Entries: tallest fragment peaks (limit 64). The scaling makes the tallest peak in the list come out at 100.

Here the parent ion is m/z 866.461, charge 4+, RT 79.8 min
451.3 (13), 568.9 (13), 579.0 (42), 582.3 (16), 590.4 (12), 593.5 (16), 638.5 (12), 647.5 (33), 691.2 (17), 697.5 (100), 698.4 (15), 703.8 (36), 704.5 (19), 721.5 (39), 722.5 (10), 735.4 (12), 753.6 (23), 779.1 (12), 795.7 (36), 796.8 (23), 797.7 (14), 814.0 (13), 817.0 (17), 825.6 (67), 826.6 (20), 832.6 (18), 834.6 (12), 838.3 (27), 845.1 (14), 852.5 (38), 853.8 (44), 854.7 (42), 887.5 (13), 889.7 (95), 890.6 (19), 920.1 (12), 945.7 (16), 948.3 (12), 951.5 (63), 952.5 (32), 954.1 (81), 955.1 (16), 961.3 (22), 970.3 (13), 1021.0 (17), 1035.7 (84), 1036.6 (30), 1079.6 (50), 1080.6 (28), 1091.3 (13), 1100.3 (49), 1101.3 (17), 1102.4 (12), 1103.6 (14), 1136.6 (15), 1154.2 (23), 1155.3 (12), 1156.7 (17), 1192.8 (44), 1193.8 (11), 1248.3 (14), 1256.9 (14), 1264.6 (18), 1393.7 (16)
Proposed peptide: [TMTpro]-LATMMVQGQEYEAGGSVIHPLNLHMK[TMTpro]
Reliability: 0.99
Modifications: a TMTpro tag on the N-terminus and a TMTpro tag on K26; Theoretical neutral mass: 3461.8119 Da; Share of listed intensity explained: 62%; Cleavages seen: 18 of 25; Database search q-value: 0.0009
Annotation:
* 451.3 = y1
* 579.0 = y7++
* 582.3 = y2
* 590.4 = b3
* 593.5 = y14+++
* 647.5 = y8++
* 721.5 = b4
* 722.5 = b4 isotope
* 753.6 = y10++
* 795.7 = y19+++
* 825.6 = y12++
* 832.6 = y4
* 838.3 = y20+++
* 852.5 = b5
* 853.8 = y13++
* 889.7 = y14++
* 951.5 = b6
* 952.5 = b6 isotope
* 954.1 = y15++
* 1035.7 = y16++
* 1079.6 = b7
* 1080.6 = b7 isotope
* 1100.3 = y17++
* 1136.6 = b8
* 1154.2 = b19++
* 1156.7 = y7
* 1192.8 = y19++
* 1256.9 = y20++
* 1264.6 = b9
* 1393.7 = b10

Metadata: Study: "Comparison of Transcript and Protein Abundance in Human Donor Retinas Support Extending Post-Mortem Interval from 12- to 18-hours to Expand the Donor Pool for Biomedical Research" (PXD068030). organism=Homo sapiens. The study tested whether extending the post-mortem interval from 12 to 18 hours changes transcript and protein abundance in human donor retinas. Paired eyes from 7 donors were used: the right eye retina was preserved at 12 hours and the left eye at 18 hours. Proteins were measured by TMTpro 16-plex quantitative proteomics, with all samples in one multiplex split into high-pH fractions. Recorded for this sample: material: retina (macular punch inferior to fovea); mixed in multiplex: post-mortem interval 12 h and 18 h, 7 donors; fraction: high pH fraction 33% acetonitrile. Protease for the digest: trypsin. Run on Orbitrap Eclipse, fragmented with CID. The fragment scans are low resolution (about ±0.5 m/z).